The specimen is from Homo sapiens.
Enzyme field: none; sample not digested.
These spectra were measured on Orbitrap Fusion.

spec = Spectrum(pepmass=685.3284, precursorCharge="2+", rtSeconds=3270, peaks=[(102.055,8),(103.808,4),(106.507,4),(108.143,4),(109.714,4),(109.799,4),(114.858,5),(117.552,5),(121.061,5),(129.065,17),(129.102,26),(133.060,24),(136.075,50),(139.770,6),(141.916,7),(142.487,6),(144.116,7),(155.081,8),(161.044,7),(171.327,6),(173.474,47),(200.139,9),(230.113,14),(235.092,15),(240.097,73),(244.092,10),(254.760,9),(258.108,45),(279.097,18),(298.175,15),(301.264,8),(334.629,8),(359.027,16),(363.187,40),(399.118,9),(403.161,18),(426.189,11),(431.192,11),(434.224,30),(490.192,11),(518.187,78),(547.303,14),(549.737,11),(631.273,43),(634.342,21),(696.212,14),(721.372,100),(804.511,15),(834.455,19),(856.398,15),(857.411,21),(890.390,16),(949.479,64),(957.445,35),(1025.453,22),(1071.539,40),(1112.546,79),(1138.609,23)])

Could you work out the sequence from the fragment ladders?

The precursor has m/z 685.3284 and charge 2+, which gives a neutral mass of 1368.642 Da.

y series, C-terminal end first, starting from the mass of water plus a proton (19.018):
y2 235.092: +216.074 = maybe C + L/I, or D + T, or E + S; order not shown
y3 363.187: +128.095 = K
y4 434.224: +71.037 = A
y5 547.303: +113.079 = L/I
y6 634.342: +87.039 = S
y7 721.372: +87.030 = S
y8 834.455: +113.083 = L/I
y9 949.479: +115.024 = D
y10 1112.546: +163.067 = Y
Final y -> MH+: 257.10 = maybe A + W, or E + Q; order not shown

The steps fix [gap 257.10]YDLSSLAK[gap 216.074], where a mass stands for residues that they leave open. Any L could be I.

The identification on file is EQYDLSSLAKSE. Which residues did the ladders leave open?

- EQ: calculated 257.101, observed 257.10
- SE: calculated 216.075, observed 216.074
Its calculated mass is 1368.641 Da, and the precursor gives 1368.642.

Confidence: very strong
Fragment ions:
235.092 → y2
363.187 → y3
434.224 → y4
547.303 → y5
634.342 → y6
721.372 → y7
834.455 → y8
949.479 → y9
1112.546 → y10
258.108 → b2
240.097 → b2-H2O
403.161 → b3-H2O
518.187 → b4-H2O
631.273 → b5-H2O
102.055 → a1
230.113 → a2
200.139 → int(AK)
279.097 → int(YD)
136.075 → Y immonium